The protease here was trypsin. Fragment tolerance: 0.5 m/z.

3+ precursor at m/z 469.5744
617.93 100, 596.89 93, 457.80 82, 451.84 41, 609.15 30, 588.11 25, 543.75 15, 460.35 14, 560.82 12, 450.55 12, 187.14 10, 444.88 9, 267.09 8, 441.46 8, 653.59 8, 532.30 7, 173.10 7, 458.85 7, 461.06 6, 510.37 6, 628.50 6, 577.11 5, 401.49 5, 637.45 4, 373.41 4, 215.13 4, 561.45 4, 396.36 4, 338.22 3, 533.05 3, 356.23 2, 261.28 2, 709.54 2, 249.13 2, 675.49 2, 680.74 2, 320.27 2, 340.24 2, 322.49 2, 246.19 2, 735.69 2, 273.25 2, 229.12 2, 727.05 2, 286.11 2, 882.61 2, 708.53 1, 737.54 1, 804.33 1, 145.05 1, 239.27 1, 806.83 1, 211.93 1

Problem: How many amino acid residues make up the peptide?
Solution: It contains 12 residues.

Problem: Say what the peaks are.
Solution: 173.10 [b(2)], 187.14 [y(3)²⁺], 356.23 [y(3)-NH3], 373.41 [y(3)], 450.55 [y(11)³⁺], 510.37 [y(8)²⁺], 560.82 [y(9)²⁺], 588.11 [y(5)], 609.15 [y(10)-H2O²⁺], 617.93 [y(10)²⁺], 675.49 [y(11)²⁺]

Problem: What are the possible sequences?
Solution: GDNTHFFNTILK 99%

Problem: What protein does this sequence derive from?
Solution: Uncharacterized protein (NWMN_2036, A0A0H3K9T3), residues 333 to 344.